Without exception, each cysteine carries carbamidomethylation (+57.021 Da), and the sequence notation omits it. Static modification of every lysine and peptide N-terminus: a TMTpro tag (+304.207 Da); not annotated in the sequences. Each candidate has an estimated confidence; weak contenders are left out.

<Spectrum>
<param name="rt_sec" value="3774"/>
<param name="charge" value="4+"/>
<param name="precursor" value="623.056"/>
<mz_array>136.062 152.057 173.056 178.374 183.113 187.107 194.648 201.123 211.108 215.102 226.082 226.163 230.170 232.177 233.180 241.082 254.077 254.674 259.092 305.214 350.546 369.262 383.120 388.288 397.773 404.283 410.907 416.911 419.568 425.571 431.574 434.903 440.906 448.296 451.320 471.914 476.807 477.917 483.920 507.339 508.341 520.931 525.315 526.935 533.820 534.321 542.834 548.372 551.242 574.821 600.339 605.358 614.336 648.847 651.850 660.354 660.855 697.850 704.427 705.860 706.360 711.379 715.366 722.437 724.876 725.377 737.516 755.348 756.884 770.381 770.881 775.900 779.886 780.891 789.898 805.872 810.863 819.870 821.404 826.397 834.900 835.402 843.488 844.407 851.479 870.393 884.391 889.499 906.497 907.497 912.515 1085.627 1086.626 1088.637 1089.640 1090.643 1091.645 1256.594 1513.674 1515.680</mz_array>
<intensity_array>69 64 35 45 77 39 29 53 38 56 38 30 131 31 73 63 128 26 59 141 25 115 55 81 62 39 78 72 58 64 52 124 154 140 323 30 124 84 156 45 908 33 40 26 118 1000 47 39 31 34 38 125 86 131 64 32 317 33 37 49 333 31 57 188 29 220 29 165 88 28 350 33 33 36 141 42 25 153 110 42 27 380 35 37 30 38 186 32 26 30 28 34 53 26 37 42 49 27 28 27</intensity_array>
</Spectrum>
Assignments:
ion	m/z
y1 +K	451.320
y1^2+	226.163
y2 +G	508.341
y2^2+	254.674
y4 +VD	722.437
y5 +E	851.479
b1 +K	737.516
b1^2+	369.262
b2^2+ +G	397.773
b3^2+ +T	448.296
b4^2+ +G	476.807
b5^2+ +D	534.321
b6^2+ +C	614.336
b8^2+ +S[+79.9663]D	755.348
b9^2+ +E	819.870
b10^2+ +E	884.391
y3-H2O	605.358
y4-H2O	704.427
b5-H2O^2+	525.315
b7-H3PO4^2+	648.847
b8-H3PO4^2+	706.360
b9-H3PO4^2+	770.881
b9-H2O^2+	810.863
b10-H3PO4^2+	835.402
int GD	173.056
int VD-CO	187.107
int VD	215.102
int EE-H2O	241.082
int EE	259.092
tag ion	305.214
First choice: KGTGDCS[+79.9663]DEEVDGK 99%
Modified residues: phosphorylation on S7; Backbone bonds with an ion: 11 of 13; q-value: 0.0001; Protein: Myosin-9 (Myh9, Q8VDD5); Species: Mus musculus

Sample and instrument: Derived from Mus musculus. Pancreas ground under liquid nitrogen, lysed with SDC, S-trap tryptic digestion, TMTpro 16-plex labelling, Fe-NTA phosphopeptide enrichment, nanoLC Orbitrap Fusion Lumos with FAIMS, DDA hrMS2. Conditions of this sample: material: pancreas tissue; extract: phosphopeptide enrichment (Fe-NTA). The enzyme used for digestion was trypsin. Instrument: Orbitrap Fusion Lumos, HCD.